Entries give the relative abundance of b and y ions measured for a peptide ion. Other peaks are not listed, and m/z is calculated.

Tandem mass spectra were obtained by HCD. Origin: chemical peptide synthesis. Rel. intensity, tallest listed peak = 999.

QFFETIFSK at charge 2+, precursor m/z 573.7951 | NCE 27
147.113/133 y1
234.145/374 y2
276.134/210 b2
381.213/579 y3
423.203/52 b3
436.232/274 y7++
494.297/268 y4
509.766/16 y8++
552.245/11 b4
595.345/868 y5
653.293/9 b5
724.388/713 y6
766.377/9 b6
871.456/999 y7
1000.477/27 b8
1018.524/127 y8

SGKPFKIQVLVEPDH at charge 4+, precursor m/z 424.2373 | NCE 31
145.061/26 b2
156.077/999 y1
184.582/130 y3++
271.104/353 y2
273.156/121 b3
368.156/813 y3
443.761/78 b8++
493.295/271 b9++
497.199/78 y4
517.277/79 b5
549.837/175 b10++
596.267/115 y5
599.371/57 b11++
645.372/34 b6
758.456/45 b7
886.515/39 b8
985.583/42 b9

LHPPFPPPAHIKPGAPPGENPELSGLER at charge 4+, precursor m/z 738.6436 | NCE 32
175.119/95 y1
251.150/999 b2
304.162/24 y2
345.192/11 b6++
348.203/69 b3
393.719/25 b7++
417.246/19 y3
442.245/35 b8++
450.743/476 y8++
474.267/167 y4
477.763/52 b9++
507.764/28 y9++
546.293/17 b10++
561.299/385 y5
592.324/64 b5
649.323/39 y12++
674.383/446 y6
697.849/336 y13++
755.066/24 y22+++
779.438/16 b15++
786.430/27 b7
787.417/68 y23+++
803.426/191 y7
810.405/49 y16++
836.440/27 y24+++
874.452/30 y17++
883.471/29 b26+++
900.479/634 y8
954.520/92 b9
969.523/51 b19++
1014.521/118 y9
1026.544/53 b20++
1132.095/27 y22++
1180.621/30 y23++
1200.585/43 y11
1297.638/72 y12
1394.691/38 y13
1619.802/41 y16

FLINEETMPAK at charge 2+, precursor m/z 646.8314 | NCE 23
147.113/200 y1
261.160/999 b2
315.203/428 y3
374.244/120 b3
446.243/86 y4
488.287/43 b4
516.755/301 y9++
547.291/216 y5
617.329/135 b5
746.372/66 b6
805.376/178 y7
847.420/106 b7
919.419/549 y8
1032.503/563 y9

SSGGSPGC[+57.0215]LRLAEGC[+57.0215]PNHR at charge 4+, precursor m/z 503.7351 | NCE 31
175.071/184 b2
175.119/77 y1
262.140/78 y4++
289.114/34 b4
312.178/15 y2
342.156/23 y5++
370.666/30 y6++
376.146/17 b5
426.221/17 y3
513.914/29 y13+++
523.274/298 y4
546.265/999 y14+++
575.275/121 y15+++
594.283/17 y16+++
605.299/57 y10++
613.290/48 y17+++
636.804/19 b13++
661.841/69 y11++
740.326/58 y6
741.856/150 y12++
770.367/375 y13++
818.893/467 y14++
862.409/19 y15++
869.368/43 y7

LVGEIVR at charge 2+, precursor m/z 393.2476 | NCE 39
175.119/476 y1
213.160/133 b2
270.181/11 b3
274.187/80 y2
387.271/252 y3
399.224/58 b4
516.314/48 y4
573.336/999 y5
672.404/225 y6

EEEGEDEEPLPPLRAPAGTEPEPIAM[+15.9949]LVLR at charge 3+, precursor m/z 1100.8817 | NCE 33
175.119/244 y1
259.092/212 b2
288.203/54 y2
388.135/85 b3
445.157/66 b4
464.786/222 y8++
500.355/38 y4
574.199/45 b5
577.834/62 y10++
647.391/30 y5
689.226/109 b6
718.428/88 y6
818.269/90 b7
919.004/72 y17++
928.565/253 y8
947.311/73 b8
1024.072/155 y19++
1072.598/999 y20++
1154.660/336 y10
1177.667/716 y22++
1242.188/100 y23++
1306.709/76 y24++
1364.223/83 y25++

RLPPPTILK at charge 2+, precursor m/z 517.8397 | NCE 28
147.113/501 y1
232.653/36 b4++
260.197/542 y2
270.192/116 b2
281.179/36 b5++
331.703/95 b6++
367.245/45 b3
373.281/71 y3
383.247/33 y7++
388.245/51 b7++
444.787/27 b8++
464.298/23 b4
474.329/21 y4
571.381/27 y5
662.398/528 b6
668.434/49 y6
765.487/160 y7
775.482/999 b7
878.571/61 y8
888.567/559 b8

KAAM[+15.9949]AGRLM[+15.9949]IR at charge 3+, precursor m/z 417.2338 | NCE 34
175.119/999 y1
200.139/59 b2
245.128/16 b5++
271.176/74 b3
274.665/11 y4++
288.203/183 y2
351.689/21 b7++
381.226/124 y6++
408.231/42 b8++
416.745/233 y7++
435.238/47 y3
481.749/67 b9++
490.262/101 y8++
525.781/304 y9++
548.323/46 y4
561.300/531 y10++
815.456/33 b8

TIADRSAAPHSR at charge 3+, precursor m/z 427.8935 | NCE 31
175.119/26 y1
200.109/22 y3++
215.139/42 b2
248.635/68 y4++
262.151/16 y2
399.210/31 y3
441.239/83 y8++
496.263/89 y4
498.752/53 y9++
534.271/999 y10++
567.300/15 y5
590.813/142 y11++
725.369/19 y7
786.410/23 b8

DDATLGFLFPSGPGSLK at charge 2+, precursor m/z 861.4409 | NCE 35
147.113/23 y1
231.061/217 b2
260.197/30 y2
302.098/238 b3
347.229/24 y3
371.708/7 y8++
403.146/217 b4
404.250/11 y4
445.243/11 y9++
501.303/198 y5
516.230/36 b5
558.325/216 y6
573.251/66 b6
645.357/84 y7
720.320/56 b7
742.409/999 y8
833.404/16 b8
889.478/400 y9
1002.562/186 y10
1149.630/81 y11
1206.652/222 y12
1319.736/35 y13
1420.783/5 y14

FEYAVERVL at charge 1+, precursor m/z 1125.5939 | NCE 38
277.118/999 b2
387.271/238 y3
440.182/688 b3
511.219/361 b4
610.287/75 b5
849.483/266 y7
895.431/262 b7